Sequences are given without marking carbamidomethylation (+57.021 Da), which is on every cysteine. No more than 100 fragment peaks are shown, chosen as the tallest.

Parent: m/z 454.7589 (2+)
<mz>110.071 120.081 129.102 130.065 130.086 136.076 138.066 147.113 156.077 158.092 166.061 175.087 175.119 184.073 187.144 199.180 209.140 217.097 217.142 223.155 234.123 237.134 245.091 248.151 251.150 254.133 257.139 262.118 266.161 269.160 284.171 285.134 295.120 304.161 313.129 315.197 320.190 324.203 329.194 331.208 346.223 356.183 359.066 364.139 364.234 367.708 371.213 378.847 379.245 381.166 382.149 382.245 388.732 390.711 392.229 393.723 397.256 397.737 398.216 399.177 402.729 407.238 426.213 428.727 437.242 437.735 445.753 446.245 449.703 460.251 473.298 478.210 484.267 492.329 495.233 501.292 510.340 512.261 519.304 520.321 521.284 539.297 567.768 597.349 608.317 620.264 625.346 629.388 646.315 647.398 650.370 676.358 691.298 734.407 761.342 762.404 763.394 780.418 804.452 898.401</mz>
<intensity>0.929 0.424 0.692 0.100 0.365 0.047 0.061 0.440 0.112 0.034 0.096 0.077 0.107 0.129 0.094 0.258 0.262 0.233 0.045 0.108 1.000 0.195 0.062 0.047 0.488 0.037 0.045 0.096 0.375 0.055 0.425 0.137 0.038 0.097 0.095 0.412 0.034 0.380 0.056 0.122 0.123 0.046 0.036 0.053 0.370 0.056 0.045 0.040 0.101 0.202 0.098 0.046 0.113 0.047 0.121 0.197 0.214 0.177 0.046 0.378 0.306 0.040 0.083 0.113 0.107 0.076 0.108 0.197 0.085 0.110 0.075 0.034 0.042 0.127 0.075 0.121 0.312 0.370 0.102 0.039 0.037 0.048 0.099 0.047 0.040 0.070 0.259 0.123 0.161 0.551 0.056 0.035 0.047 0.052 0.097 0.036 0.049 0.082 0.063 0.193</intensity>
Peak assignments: 147.113 (y1 +K) | 284.171 (y2 +H) | 397.256 (y3 +I) | 510.340 (y4 +L) | 647.398 (y5 +H) | 324.203 (y5++) | 397.737 (y6++ +F) | 262.118 (b2 +NF) | 399.177 (b3 +H) | 512.261 (b4 +L) | 625.346 (b5 +I) | 762.404 (b6 +H) | 129.102 (y1-H2O) | 130.086 (y1-NH3) | 266.161 (y2-H2O) | 379.245 (y3-H2O) | 492.329 (y4-H2O) | 245.091 (b2-NH3) | 381.166 (b3-H2O) | 382.149 (b3-NH3) | 495.233 (b4-NH3) | 608.317 (b5-NH3) | 234.123 (a2) | 484.267 (a4) | 597.349 (a5) | 734.407 (a6) | 445.753 (prec-H2O++) | 446.245 (prec-NH3++) | 223.155 (int(HL-CO)) | 251.150 (int(HL)) | 257.139 (int(FH-CO)) | 285.134 (int(FH)) | 398.216 (int(FHL)) | 501.292 (int(HLIH)) | 110.071 (Imm-H) | 120.081 (Imm-F)
Peptide matches:
- NFHLIHK (0.99)
Modified residues: none | Explained intensity: 60% | Bond coverage: 6 of 6 | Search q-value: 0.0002 | Protein's organism: Phaffia rhodozyma | Measured neutral mass: 907.503 Da | Residues the ladder does not order: none
Probable co-eluting peptide: LIHVHDGEEGVR/3 at m/z 454.24, with 175.119 (y1) | 331.208 (y3) | 364.234 (b3) | 460.251 (y4) | 646.315 (y6) | 761.342 (y7) | 898.401 (y8)

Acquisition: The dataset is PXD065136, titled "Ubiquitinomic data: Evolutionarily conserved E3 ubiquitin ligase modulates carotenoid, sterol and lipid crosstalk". Sample source (organism): Phaffia rhodozyma. The protease here was trypsin. Fragmentation: HCD; instrument: Q Exactive HF-X.